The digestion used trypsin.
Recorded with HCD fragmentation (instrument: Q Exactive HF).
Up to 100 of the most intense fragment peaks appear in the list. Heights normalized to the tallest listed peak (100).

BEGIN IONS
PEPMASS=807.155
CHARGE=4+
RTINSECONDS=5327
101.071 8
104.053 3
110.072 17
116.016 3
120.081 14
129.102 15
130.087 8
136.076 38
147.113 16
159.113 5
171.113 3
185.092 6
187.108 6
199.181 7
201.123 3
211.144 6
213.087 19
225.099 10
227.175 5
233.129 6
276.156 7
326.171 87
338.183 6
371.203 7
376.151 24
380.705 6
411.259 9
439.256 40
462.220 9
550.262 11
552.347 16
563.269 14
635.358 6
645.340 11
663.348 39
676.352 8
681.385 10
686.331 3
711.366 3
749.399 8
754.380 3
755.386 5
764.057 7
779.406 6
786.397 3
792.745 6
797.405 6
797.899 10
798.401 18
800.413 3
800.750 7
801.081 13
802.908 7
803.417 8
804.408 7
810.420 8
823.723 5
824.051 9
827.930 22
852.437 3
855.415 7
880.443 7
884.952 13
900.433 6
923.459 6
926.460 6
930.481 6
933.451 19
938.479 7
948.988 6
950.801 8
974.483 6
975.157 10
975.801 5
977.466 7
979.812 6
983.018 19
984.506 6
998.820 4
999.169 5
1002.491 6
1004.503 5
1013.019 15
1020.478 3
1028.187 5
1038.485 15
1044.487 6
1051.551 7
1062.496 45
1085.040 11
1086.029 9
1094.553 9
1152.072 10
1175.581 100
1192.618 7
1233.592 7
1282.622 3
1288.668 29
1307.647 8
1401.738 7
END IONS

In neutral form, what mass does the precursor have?
It is 3224.591 Da, since (m/z − 1.00728) × 4 gives that value.

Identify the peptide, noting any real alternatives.
HSLPDLPYDYGALEPHIN[Deamidated]AQIMQLHHSK (prob. 98%)

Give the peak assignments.
* 147.113 = y_1
* 371.203 = y_3
* 749.399 = y_6
* 880.443 = y_7
* 1192.618 = y_10
* 1307.647 = y_11
* 779.406 = y_13++
* 827.930 = y_14++
* 948.988 = y_16++
* 984.506 = y_17++
* 1013.019 = y_18++
* 1094.553 = y_19++
* 1152.072 = y_20++
* 1233.592 = y_21++
* 225.099 = b_2
* 338.183 = b_3
* 550.262 = b_5
* 663.348 = b_6
* 380.705 = b_7++
* 923.459 = b_8
* 1038.485 = b_9
* 129.102 = y_1-H2O
* 130.087 = y_1-NH3
* 1175.581 = y_10-NH3
* 1004.503 = y_18-NH3++
* 1086.029 = y_19-NH3++
* 645.340 = b_6-H2O
* 1020.478 = b_9-H2O
* 1044.487 = b_19-NH3++
* 802.908 = p-NH3++++
* 326.171 = internal LPD
* 376.151 = internal PYD
* 439.256 = internal LPDL
* 101.071 = imm. Q
* 104.053 = imm. M
* 110.072 = imm. H
* 136.076 = imm. Y

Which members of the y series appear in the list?
y1, y3, y6, y7, y10, y11, y13, y14, y16, y17, y18, y19, y20 and y21.

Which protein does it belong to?
Superoxide dismutase [Mn], mitochondrial (Sod2, P09671), residues 26 to 53.

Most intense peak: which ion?
The ion y_10-NH3 accounts for m/z 1175.581: the last 10 residues (AQIMQLHHSK), charge 1+ after loss of ammonia.